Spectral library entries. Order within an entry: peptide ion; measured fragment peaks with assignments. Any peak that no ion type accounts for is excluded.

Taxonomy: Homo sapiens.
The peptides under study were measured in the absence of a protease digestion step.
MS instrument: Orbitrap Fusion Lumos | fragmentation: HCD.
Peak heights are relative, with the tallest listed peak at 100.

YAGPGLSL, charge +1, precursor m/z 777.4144
136.076 48 Imm-Y
212.103 50 internal GPG
226.118 18 internal AGP
268.165 43 internal PGL
283.141 25 internal AGPG
292.129 18 b3
325.186 70 internal GPGL
355.198 18 internal PGLS
418.209 23 a5
428.193 25 b5-H2O
446.204 20 b5
486.295 100 y5
525.304 26 y6-H2O
531.292 68 a6
541.277 21 b6-H2O
543.313 67 y6
559.289 42 b6
628.311 20 b7-H2O
646.323 18 b7
Reliability: very strong, 99%

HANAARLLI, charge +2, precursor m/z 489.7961
110.071 53 Imm-H
132.102 2 y1
181.108 24 a2
209.103 56 b2
305.136 8 b3-H2O
311.164 5 b6 2+
323.146 4 b3
367.706 7 b7 2+
394.183 2 b4
424.249 17 b8 2+
480.791 14 parent-H2O 2+
585.409 6 y5
604.296 4 b6-NH3
656.446 15 y6
717.380 5 b7-NH3
753.464 5 y7-NH3
770.489 100 y7
841.526 96 y8
847.492 2 b8
Reliability: very strong, 99%